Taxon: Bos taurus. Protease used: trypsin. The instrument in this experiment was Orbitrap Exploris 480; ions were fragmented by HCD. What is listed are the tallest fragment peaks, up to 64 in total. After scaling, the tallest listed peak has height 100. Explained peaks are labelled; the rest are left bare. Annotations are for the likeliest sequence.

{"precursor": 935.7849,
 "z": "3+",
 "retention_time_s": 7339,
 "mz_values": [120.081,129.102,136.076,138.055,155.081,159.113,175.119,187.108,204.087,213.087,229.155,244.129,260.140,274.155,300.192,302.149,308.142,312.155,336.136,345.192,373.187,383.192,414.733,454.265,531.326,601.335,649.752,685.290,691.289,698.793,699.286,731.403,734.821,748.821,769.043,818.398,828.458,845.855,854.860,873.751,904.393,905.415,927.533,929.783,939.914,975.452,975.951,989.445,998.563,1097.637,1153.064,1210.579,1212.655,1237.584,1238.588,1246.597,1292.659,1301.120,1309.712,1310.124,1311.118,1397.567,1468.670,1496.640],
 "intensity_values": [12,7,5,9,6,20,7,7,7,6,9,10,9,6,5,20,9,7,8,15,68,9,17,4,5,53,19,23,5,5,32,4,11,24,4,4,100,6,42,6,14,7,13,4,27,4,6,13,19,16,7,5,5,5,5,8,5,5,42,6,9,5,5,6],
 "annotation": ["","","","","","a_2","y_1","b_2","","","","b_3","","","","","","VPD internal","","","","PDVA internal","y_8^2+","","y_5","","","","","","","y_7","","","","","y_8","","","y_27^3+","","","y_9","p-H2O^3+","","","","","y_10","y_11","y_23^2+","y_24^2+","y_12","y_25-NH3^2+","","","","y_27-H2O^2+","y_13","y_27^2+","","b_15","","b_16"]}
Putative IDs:
  SVGAADGSSWEGVGVVPDVAVPAEAALTR with a calcium ion in place of two protons (+37.947 Da); the site is not settled: probable, 90%